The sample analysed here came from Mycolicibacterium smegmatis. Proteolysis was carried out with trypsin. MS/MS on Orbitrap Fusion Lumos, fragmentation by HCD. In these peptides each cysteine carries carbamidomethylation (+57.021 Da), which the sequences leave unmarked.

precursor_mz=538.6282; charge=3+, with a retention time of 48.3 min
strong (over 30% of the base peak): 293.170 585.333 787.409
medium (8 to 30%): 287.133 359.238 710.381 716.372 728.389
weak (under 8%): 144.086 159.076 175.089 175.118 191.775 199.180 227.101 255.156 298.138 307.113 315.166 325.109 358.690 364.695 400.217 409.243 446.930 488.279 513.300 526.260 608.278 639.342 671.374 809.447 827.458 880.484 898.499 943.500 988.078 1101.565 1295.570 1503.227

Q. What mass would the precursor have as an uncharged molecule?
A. The expression (m/z − 1.00728) × 3 evaluates to 1612.863 Da.

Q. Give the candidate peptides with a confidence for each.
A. SAQILASGVAMPEALR
Match confidence: 99%
Alternative assignments: -

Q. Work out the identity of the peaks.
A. 175.118 -> y1 | 359.238 -> y3 | 488.279 -> y4 | 585.333 -> y5 | 293.170 -> y5++ | 716.372 -> y6 | 358.690 -> y6++ | 787.409 -> y7 | 943.500 -> y9 | 1101.565 -> y11 | 159.076 -> b2 | 287.133 -> b3 | 400.217 -> b4 | 513.300 -> b5 | 671.374 -> b7 | 728.389 -> b8 | 827.458 -> b9 | 898.499 -> b10 | 710.381 -> b8-H2O | 809.447 -> b9-H2O | 880.484 -> b10-H2O | 227.101 -> PE internal | 298.138 -> PEA internal | 315.166 -> ASGV internal

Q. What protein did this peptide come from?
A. Pyruvate dehydrogenase E1 component (aceE, A0R0B0), residues 761 to 776.

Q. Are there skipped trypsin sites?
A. None.